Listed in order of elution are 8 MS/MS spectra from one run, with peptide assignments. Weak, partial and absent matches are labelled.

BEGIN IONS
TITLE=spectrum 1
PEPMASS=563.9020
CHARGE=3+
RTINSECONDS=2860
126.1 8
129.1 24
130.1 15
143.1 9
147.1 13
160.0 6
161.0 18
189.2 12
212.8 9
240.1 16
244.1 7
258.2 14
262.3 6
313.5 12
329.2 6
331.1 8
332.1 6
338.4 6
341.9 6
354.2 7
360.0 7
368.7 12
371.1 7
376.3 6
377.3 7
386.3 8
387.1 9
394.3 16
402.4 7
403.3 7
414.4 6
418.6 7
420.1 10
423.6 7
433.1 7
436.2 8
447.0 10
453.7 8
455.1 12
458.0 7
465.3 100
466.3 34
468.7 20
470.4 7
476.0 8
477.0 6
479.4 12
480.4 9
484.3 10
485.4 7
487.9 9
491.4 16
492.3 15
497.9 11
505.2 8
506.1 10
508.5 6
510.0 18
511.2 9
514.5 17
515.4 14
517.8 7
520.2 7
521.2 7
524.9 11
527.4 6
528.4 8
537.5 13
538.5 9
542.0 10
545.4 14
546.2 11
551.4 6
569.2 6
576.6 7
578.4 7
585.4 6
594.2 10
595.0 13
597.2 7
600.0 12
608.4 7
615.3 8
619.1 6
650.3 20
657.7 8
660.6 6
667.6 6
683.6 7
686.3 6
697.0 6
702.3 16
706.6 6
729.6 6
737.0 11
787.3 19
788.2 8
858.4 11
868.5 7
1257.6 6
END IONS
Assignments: 147.1 y1, 420.1 y4, 650.3 y6, 787.3 y7, 394.3 y7++, 858.4 y8, 189.2 b2, 129.1 y1-H2O, 528.4 y10-H3PO4++, 702.3 y13-H3PO4++, 615.3 b12-H3PO4++, 161.0 a2, 258.2 y2-H2O or b3-H2O, 788.2 y7 iso1
First choice: TSSFNNT(ph)AHETGSEK (confidence 65%); or TSS(ph)FNNTAHETGSEK (confidence 30%)
The peaks do not settle the modification site.
Neutral mass: 1688.684 Da

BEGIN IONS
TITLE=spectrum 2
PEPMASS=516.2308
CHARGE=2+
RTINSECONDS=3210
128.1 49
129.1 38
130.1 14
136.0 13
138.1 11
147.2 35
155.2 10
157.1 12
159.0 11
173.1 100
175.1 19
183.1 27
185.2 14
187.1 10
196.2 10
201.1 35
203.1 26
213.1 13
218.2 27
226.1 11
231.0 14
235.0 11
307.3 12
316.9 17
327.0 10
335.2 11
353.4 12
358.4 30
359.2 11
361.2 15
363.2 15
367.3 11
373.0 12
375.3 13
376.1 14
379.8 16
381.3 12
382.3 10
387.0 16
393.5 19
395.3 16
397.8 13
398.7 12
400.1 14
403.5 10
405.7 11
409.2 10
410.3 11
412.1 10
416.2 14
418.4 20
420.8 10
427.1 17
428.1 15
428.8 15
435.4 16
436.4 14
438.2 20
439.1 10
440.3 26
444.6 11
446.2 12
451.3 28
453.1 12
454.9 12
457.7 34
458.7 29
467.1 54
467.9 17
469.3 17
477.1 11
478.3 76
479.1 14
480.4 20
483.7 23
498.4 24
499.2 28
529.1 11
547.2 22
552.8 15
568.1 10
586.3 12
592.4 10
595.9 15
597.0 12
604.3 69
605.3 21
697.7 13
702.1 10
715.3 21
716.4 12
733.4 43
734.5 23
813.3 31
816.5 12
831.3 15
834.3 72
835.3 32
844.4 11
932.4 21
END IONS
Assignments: 147.2 y1, 218.2 y2, 381.3 y3, 478.3 y4, 831.3 y7, 932.4 y8, 201.1 b2, 363.2 y3-H2O, 547.2 y5-H3PO4, 604.3 y6-H3PO4, 733.4 y7-H3PO4, 834.3 y8-H3PO4, 183.1 b2-H2O, 173.1 a2, 467.1 precursor-H3PO4++, 136.0 imm. Y, 479.1 y4 iso1, 605.3 y6-H3PO4 iso1, 734.5 y7-H3PO4 iso1, 835.3 y8-H3PO4 iso1
First choice: VTEGS(ph)PYAK (confidence 99%)
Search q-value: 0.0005
Neutral mass: 1030.447 Da

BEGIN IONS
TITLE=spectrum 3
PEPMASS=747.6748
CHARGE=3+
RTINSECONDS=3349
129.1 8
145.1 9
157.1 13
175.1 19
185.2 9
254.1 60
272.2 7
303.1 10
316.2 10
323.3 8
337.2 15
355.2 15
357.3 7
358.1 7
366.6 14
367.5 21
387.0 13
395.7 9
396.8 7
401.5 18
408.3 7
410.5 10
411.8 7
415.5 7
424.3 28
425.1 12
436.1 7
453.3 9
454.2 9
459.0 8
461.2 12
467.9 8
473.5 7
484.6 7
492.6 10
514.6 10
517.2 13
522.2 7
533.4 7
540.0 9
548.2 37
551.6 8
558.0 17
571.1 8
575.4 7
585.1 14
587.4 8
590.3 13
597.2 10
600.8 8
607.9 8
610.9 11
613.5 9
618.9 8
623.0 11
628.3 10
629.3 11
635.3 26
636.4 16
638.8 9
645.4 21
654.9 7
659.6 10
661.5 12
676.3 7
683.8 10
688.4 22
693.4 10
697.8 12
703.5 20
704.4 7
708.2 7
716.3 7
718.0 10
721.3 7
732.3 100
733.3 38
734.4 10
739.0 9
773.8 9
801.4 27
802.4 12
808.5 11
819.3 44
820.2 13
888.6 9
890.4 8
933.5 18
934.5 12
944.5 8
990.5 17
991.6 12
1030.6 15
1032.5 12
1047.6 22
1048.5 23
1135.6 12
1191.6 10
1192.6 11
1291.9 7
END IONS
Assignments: 175.1 y1, 303.1 y3, 461.2 y5, 548.2 y6, 635.3 y7, 732.3 y8, 933.5 y10, 990.5 y11, 1047.6 y12, 1191.6 y14, 254.1 b2, 355.2 b3, 522.2 b4, 654.9 b14++, 337.2 b3-H2O, 424.3 b4-H3PO4, 721.3 b7-H3PO4, 129.1 a1, 410.5 b7++ or y9++, 801.4 b7-H2O or y9-H2O, 819.3 y9 or b7, 733.3 y8 iso1, 991.6 y11 iso1
First choice: RPTS(ph)PSISGSGSGGNSPSSSAGAR (confidence 80%); or RPTSPS(ph)ISGSGSGGNSPSSSAGAR (confidence 5%)
The peaks do not settle the modification site.
Neutral mass: 2240.003 Da

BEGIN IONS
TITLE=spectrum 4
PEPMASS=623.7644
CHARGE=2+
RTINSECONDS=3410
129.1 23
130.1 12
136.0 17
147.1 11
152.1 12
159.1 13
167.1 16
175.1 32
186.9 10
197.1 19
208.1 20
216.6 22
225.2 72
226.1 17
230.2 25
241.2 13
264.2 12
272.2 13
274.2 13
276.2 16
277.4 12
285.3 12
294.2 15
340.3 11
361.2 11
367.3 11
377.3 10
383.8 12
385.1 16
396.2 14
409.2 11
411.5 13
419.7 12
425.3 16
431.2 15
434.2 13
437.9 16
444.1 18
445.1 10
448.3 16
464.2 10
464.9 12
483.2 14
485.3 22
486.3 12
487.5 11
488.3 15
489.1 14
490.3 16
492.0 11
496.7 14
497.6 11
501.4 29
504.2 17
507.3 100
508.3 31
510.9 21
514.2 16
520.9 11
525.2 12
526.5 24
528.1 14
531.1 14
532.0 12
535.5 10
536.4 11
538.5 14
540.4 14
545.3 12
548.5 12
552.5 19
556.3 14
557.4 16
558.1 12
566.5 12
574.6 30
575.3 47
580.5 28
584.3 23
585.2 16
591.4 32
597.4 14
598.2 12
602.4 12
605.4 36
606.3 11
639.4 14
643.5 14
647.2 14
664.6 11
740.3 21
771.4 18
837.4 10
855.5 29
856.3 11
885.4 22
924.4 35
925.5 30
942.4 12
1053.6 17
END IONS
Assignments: 175.1 y1, 425.3 y3, 538.5 y4, 639.4 y5, 740.3 y6, 855.5 y7, 580.5 y9++, 225.2 b2, 507.3 b4, 837.4 y7-H2O, 924.4 y8-H3PO4, 294.2 b3-H3PO4, 409.2 b4-H3PO4, 197.1 a2, 574.6 precursor-H3PO4++, 508.3 b4 iso1, 856.3 y7 iso1
First choice: SHS(ph)DTTLSYR (confidence 98%)
Neutral mass: 1245.514 Da

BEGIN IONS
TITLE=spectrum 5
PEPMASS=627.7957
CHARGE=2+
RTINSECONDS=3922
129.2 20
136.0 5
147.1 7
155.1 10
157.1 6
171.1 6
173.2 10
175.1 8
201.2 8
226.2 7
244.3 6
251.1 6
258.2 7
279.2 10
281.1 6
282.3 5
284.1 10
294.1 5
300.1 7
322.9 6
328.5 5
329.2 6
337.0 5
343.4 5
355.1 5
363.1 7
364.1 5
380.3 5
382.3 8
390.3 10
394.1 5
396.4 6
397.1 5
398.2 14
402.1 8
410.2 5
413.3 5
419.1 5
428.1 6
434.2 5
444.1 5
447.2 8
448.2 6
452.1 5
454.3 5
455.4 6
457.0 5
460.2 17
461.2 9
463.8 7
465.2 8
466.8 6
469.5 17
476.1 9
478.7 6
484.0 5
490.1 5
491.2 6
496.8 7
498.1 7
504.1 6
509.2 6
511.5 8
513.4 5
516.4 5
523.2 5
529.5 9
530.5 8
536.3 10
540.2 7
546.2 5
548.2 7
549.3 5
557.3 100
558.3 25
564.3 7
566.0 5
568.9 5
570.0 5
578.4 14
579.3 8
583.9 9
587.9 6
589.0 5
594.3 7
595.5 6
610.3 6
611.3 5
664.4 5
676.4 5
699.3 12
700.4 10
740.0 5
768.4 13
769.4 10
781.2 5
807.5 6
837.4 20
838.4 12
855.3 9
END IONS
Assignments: 175.1 y1, 363.1 y3, 460.2 y4, 557.3 y5, 699.3 y7, 201.2 b2, 768.4 y8-H3PO4, 855.3 y9-H3PO4, 284.1 b3-H2O, 173.2 a2, 558.3 y5 iso1
First choice: LSTSS(ph)AAPPTSR (confidence 65%); or LSTS(ph)SAAPPTSR (confidence 15%); or LST(ph)SSAAPPTSR (confidence 10%); or LS(ph)TSSAAPPTSR (confidence 5%)
The peaks do not settle the modification site.
Neutral mass: 1253.577 Da

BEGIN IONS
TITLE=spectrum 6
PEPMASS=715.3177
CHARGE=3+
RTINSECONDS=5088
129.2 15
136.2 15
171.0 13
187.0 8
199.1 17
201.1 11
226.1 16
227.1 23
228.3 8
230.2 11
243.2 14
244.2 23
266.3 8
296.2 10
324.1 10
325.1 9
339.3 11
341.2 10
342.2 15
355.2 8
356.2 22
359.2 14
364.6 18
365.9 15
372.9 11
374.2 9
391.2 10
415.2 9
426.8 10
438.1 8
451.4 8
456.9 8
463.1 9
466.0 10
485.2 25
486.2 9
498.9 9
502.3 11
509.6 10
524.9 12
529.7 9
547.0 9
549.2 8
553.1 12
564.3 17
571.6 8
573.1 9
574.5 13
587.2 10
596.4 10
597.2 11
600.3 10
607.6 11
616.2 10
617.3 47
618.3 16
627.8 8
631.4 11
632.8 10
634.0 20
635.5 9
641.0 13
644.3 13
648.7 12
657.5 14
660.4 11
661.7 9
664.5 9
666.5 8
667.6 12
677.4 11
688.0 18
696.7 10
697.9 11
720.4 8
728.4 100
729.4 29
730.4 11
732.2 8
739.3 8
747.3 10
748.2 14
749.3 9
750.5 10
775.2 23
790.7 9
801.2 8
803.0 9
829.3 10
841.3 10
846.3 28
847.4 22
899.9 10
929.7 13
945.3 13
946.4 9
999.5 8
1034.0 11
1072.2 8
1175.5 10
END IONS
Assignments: 502.3 y4, 631.4 y5, 728.4 y6, 841.3 y7, 600.3 y10++, 775.2 b6, 846.3 b7, 945.3 b8, 999.5 b17++, 564.3 b5-H3PO4, 339.3 b6-H3PO4++, 227.1 y2-NH3 or b2-NH3, 244.2 y2 or b2, 729.4 y6 iso1, 946.4 b8 iso1
First choice: NEHS(ph)NLAVEDNIPEEEPK (confidence 99%)
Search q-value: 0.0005
Neutral mass: 2142.931 Da

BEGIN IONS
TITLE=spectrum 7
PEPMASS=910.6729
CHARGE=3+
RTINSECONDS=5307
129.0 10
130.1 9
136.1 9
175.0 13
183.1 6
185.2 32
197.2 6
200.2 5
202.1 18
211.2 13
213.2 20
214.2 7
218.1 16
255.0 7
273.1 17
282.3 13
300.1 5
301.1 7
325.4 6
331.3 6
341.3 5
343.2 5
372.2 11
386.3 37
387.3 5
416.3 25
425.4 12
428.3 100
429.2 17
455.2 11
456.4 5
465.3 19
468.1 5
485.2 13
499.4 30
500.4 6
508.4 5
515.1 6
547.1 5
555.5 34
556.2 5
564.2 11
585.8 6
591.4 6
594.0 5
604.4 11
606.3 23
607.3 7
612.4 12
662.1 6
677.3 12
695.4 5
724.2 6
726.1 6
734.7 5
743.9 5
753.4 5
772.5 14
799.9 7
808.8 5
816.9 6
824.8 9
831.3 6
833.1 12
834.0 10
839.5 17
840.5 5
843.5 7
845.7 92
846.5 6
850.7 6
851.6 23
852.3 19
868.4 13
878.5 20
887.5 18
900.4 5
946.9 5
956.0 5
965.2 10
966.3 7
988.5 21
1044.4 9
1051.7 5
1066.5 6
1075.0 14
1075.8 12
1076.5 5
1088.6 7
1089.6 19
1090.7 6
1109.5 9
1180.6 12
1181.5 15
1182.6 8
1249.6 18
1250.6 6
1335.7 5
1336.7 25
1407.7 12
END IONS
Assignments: 175.0 y1, 386.3 y3, 465.3 y7++, 1044.4 y8, 604.4 y9++, 218.1 b4++, 606.3 b6, 753.4 b7, 868.4 b8, 1089.6 b18++, 455.2 y4-H3PO4, 831.3 y7-H3PO4, 1109.5 y9-H3PO4, 555.5 y9-H3PO4++, 677.3 y11-H3PO4++, 197.2 b2-NH3, 1066.5 b10-H3PO4, 591.4 b11-H3PO4++, 852.3 b15-H3PO4++, 416.3 y7-H3PO4++ or b4-H2O, 1181.5 y19-H3PO4++ or b11-H3PO4, 136.1 imm. Y, 387.3 y3 iso1, 456.4 y4-H3PO4 iso1, 607.3 b6 iso1
First choice: GRGYGDFDS(ph)EDEDYDYGRS(ph)PNR (confidence 99%)
Neutral mass: 2728.997 Da

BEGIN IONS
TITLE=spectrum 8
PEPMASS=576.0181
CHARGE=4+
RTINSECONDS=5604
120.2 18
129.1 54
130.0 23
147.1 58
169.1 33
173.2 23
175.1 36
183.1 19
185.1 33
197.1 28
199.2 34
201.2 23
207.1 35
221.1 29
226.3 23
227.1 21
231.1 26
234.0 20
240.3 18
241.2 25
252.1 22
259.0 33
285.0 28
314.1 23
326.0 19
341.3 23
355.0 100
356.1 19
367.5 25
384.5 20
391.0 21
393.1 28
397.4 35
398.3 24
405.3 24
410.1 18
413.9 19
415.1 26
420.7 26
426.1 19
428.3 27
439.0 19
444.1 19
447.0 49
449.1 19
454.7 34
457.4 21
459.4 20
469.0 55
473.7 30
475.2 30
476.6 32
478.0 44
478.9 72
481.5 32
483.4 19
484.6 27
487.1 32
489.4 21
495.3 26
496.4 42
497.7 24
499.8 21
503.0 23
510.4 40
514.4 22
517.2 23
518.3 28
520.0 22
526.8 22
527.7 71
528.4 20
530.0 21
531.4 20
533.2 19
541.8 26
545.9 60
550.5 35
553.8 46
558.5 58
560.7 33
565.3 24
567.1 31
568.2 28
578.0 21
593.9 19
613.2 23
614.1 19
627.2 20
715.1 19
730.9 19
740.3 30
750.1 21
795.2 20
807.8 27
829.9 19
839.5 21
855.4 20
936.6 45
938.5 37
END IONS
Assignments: 147.1 y1, 397.4 y3, 510.4 y4, 740.3 y6, 839.5 y7, 936.6 y8, 469.0 y8++, 795.2 y14++, 259.0 b2, 565.3 b10++, 129.1 y1-H2O, 241.2 b2-H2O, 231.1 a2
First choice: EEIS(ph)SSDDDAHVPVTEIHLK (confidence 45%); or EEISS(ph)SDDDAHVPVTEIHLK (confidence 30%); or EEISSS(ph)DDDAHVPVTEIHLK (confidence 25%)
The peaks do not settle the modification site.
Neutral mass: 2300.043 Da

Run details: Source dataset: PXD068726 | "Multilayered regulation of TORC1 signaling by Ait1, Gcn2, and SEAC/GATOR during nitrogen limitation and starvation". The sample under study is from Saccharomyces cerevisiae. The study examines how the TORC1 regulators Ait1, Gcn2 and SEAC/GATOR tune TORC1 signalling in budding yeast as cells shift from glutamine to proline medium and then to complete nitrogen starvation. Phosphoproteomics, with total protein measured from the enrichment flow-through, is compared across mutant strains and nitrogen conditions. Digestion enzyme: trypsin. MS used: Orbitrap Fusion Lumos. Expect fragment mass errors of up to 0.5 m/z.